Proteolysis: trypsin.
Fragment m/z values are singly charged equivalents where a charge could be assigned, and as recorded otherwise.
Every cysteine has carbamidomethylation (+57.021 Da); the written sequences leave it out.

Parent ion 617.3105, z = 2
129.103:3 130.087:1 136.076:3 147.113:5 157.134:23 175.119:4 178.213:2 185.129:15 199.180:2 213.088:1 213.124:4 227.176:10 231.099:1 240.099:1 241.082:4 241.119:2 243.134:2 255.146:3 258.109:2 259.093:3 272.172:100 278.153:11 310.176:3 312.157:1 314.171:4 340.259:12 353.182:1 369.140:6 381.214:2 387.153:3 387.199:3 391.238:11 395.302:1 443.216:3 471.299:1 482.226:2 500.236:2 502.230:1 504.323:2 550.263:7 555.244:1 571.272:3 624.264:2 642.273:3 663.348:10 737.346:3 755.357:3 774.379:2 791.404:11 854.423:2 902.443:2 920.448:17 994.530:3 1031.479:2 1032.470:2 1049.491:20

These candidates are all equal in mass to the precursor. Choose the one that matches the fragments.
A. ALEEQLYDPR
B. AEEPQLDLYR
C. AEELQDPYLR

A fits best.

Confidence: 99%
Assignments:
| m/z | ion |
|---|---|
| 272.17 | y2 |
| 157.13 | a2 |
| 1049.49 | y8 |
| 920.45 | y7 |
| 185.13 | b2 |
| 791.40 | y6 |
| 663.35 | y5 |
| 550.26 | y4 |
| 369.14 | int(EEQ-H2O) |
| 175.12 | y1 |
| 314.17 | b3 |
| 241.08 | int(EE-H2O) |
| 259.09 | int(EE) |
| 387.15 | int(EEQ) |
| 443.22 | b4 |
| 571.27 | b5 |
| 255.15 | y2-NH3 |
| 387.20 | y3 |
| 136.08 | Y immonium |
| 258.11 | int(EQ) |
| 243.13 | int(LE) |
| 902.44 | y7-H2O |
| 500.24 | int(LEEQ) |
| 774.38 | y6-NH3 |
| 1031.48 | y8-H2O |
| 1032.47 | y8-NH3 |
| 231.10 | int(EE-CO) |
| 240.10 | int(EQ-H2O) |
| 213.09 | int(DP) |